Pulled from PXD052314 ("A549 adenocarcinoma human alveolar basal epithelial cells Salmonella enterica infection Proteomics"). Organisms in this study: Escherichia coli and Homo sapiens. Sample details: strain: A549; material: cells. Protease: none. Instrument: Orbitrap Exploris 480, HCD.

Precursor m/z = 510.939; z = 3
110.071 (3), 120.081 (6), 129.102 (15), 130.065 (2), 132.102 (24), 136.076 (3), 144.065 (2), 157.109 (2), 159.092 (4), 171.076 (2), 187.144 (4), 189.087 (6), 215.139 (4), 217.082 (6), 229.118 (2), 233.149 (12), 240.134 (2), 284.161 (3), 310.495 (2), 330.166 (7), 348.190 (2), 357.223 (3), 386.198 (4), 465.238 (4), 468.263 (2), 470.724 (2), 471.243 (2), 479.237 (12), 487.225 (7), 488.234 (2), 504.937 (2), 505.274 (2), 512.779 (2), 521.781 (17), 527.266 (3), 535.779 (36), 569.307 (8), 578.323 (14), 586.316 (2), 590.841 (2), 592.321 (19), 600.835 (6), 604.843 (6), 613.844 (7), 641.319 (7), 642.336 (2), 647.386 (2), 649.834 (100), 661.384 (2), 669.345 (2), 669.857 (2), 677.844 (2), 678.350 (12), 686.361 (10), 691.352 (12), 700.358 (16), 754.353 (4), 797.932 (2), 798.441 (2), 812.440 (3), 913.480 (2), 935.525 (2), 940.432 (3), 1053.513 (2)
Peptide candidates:
#1 RNTDRQWLIDTL	99%
Mods: none | Molecular formula: C66H107N21O21 | Matched intensity: 64% | Backbone bonds with an ion: 7 of 11 | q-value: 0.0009 | Measured neutral mass: 1529.795 Da
Assignments:
y1 132.102
immonium W 159.092
int(TD-28) 189.087
y2-18 215.139
int(TD) 217.082
int(ID) 229.118
y2 233.149
y3-18 330.166
b6^2 386.198
b7-17^2 470.724
int(RQW) 471.243
b7^2 479.237
b4 487.225
parent-18^3 504.937
parent-18^3 isotope 505.274
b8-17^2 527.266
b8^2 535.779
b9^2 592.321
b10-17^2 641.319
b10^2 649.834
b11-18^2 691.352
b11^2 700.358
b6-17 754.353
b7-17 940.432
b8-17 1053.513